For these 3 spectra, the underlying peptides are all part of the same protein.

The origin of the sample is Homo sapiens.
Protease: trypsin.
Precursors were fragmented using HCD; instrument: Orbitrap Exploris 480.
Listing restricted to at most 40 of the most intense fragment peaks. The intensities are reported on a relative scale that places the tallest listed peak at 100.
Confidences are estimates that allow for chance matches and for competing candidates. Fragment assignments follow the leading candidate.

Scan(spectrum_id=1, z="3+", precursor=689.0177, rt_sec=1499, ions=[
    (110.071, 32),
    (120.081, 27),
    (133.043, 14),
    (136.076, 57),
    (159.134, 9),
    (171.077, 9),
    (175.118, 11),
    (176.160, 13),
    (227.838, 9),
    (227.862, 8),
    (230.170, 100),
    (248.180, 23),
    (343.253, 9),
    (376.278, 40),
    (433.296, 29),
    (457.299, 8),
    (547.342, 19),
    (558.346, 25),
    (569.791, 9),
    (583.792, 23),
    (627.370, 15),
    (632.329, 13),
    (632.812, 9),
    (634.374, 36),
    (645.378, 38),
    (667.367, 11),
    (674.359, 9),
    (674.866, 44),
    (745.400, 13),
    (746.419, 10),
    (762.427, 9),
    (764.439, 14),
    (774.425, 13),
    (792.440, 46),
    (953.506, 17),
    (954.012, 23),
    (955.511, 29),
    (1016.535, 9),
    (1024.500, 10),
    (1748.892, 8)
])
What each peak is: {"120.08": "F immonium", "133.04": "C(cam) immonium", "136.08": "Y immonium", "230.17": "cleaved tag", "376.28": "y1", "433.30": "y2", "457.30": "b3", "547.34": "y3", "558.35": "b4", "627.37": "b5-H2O", "634.37": "y4", "645.38": "b5", "745.40": "y5-NH3", "762.43": "y5", "792.44": "b6", "955.51": "b7"}
Putative IDs:
  (tmt)-VGATSFYSTC(cam)QSNGK(tmt) (confidence 99%)

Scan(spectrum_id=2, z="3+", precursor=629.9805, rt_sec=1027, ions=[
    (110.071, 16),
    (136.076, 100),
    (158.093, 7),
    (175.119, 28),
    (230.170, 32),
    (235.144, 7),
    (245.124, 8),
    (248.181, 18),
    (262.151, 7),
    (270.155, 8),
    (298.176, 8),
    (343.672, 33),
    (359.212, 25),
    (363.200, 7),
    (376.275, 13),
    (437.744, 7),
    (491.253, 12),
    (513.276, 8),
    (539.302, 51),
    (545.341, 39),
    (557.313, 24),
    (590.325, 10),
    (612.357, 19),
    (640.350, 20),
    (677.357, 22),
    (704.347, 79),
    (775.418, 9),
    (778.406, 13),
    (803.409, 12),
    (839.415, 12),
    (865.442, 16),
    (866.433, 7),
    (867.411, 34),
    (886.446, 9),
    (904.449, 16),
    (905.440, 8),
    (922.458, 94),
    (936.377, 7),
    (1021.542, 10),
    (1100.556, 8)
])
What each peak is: {"136.08": "Y immonium", "158.09": "y1-NH3", "175.12": "y1", "230.17": "cleaved tag", "245.12": "y2-NH3", "262.15": "y2", "359.21": "b1", "363.20": "y3", "491.25": "y4", "539.30": "b3-H2O", "557.31": "b3", "590.33": "y5", "640.35": "b4-CH4SO", "677.36": "y6", "704.35": "b4", "778.41": "y7", "803.41": "b5-CH4SO", "839.42": "a5", "865.44": "y8", "867.41": "b5", "904.45": "y9-H2O", "905.44": "y9-NH3", "922.46": "y9"}
Putative IDs:
  (tmt)-EPTM(ox)YVGSTSVQTSR (confidence 99%)

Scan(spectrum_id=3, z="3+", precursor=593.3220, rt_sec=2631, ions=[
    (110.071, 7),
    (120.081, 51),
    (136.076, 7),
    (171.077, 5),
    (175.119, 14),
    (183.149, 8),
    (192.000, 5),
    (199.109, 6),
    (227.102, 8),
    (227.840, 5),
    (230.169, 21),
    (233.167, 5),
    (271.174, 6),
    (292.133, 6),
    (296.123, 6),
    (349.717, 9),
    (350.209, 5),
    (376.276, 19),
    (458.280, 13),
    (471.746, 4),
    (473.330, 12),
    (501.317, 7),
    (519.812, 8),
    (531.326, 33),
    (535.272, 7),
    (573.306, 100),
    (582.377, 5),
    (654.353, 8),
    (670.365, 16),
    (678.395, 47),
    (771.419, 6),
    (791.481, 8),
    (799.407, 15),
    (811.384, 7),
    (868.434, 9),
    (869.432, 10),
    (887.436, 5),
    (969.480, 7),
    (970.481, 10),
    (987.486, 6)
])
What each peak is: {"120.08": "F immonium", "175.12": "y1", "199.11": "internal PE-CO", "227.10": "internal PE", "230.17": "cleaved tag", "271.17": "y2-NH3", "458.28": "b2", "531.33": "y5", "573.31": "b3", "670.37": "b4", "678.40": "y6", "791.48": "y7", "799.41": "b5", "868.43": "b6-H2O", "969.48": "b7-H2O", "987.49": "b7"}
Putative IDs:
  (tmt)-VEDPESTLFGSVIR (confidence 99%)

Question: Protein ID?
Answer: Complement C1s subcomponent (C1S, P09871).

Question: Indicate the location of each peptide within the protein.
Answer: VGATSFYSTCQSNGK (332-346), VEDPESTLFGSVIR (370-383), EPTMYVGSTSVQTSR (482-496).

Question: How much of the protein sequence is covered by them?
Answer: The coverage comes to 44 of 688 residues, or 6%.